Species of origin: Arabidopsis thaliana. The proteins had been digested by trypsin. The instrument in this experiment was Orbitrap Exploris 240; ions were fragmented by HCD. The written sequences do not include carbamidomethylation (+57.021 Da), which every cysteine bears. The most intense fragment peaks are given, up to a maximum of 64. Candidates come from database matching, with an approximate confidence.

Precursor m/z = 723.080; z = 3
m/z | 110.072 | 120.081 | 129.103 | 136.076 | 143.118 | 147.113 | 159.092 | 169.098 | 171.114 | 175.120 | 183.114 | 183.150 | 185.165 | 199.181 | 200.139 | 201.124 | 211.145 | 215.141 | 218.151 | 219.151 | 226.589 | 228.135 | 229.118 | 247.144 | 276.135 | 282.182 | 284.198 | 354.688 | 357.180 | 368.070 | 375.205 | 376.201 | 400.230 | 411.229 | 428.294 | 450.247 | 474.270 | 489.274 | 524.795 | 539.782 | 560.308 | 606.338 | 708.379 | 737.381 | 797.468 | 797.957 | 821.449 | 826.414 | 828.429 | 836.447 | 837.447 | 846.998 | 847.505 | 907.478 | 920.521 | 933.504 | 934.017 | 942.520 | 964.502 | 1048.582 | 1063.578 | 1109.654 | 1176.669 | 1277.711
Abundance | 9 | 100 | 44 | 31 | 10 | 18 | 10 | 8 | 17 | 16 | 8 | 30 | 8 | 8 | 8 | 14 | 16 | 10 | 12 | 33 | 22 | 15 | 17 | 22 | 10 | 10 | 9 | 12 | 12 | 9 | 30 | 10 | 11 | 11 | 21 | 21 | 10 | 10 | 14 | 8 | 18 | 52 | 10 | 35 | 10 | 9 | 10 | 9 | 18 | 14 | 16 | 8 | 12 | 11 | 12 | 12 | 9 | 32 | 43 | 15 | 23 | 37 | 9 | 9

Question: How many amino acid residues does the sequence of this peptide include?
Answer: 22 residues.

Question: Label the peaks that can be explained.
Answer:
  175.120 y1 +R
  450.247 y4 +GFA
  606.338 y6 +GV
  737.381 y7 +M
  836.447 y8 +V
  907.478 y9 +A
  964.502 y10 +G
  1063.578 y11 +V
  1176.669 y12 +L
  1277.711 y13 +T
  837.447 y17++
  942.520 y19++ +PI
  171.114 b2 +LG
  284.198 b3 +L
  376.201 y3-NH3
  933.504 y19-H2O++
  143.118 a2
  183.114 internal IS-H2O
  183.150 internal LP-CO
  201.124 internal IS
  211.145 internal LP
  215.141 internal TL
  228.135 internal VGA
  276.135 internal GFA
  375.205 internal VGFA
  110.072 immonium H
  120.081 immonium F

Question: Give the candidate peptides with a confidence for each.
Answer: LGLPISATHTLVGAVMGVGFAR (high)

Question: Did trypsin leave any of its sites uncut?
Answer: No missed cleavages.